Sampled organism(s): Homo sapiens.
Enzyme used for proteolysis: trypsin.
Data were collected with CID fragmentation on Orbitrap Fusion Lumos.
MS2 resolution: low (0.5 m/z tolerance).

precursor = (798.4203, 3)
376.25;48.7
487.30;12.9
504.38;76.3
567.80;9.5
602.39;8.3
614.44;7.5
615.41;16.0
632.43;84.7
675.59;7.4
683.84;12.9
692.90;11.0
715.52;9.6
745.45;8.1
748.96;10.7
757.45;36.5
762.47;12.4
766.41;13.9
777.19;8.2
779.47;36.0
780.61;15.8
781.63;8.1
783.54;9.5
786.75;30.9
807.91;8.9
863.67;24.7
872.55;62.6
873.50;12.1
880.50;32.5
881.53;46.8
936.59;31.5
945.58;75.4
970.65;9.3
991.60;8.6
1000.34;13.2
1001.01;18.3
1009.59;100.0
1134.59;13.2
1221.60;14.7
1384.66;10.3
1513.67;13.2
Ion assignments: 376.25 -> y1, 504.38 -> y2, 632.43 -> y3, 779.47 -> y4, 880.50 -> y5, 1009.59 -> y6, 745.45 -> b7, 1134.59 -> b10, 567.80 -> b10 2+, 1221.60 -> b11, 1384.66 -> b12, 692.90 -> b12 2+, 1513.67 -> b13, 757.45 -> b13 2+, 807.91 -> b14 2+, 945.58 -> b16 2+, 487.30 -> y2-NH3, 762.47 -> y4-NH3, 991.60 -> y6-H2O, 970.65 -> y14-H2O 2+, 602.39 -> b11-H2O 2+, 683.84 -> b12-H2O 2+, 936.59 -> b16-H2O 2+, 615.41 -> y3-NH3 or b6-NH3, 872.55 -> b15-H2O 2+ or y12-H2O 2+, 881.53 -> y12 2+ or b15 2+, 780.61 -> y4 13C
Match: NLAHPVIQNFSYETFQQK[TMT6plex] - secure
Modifications: a TMT 6/10/11-plex tag on K18; Calculated mass: 2392.2378 Da; Precursor error: +0.5 ppm; Bonds covered: 9 of 17; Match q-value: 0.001; Protein: Telomeric repeat-binding factor 2 (TERF2, Q15554); Position in protein: 245-262; Organism: Homo sapiens; Neutral mass: 2392.239 Da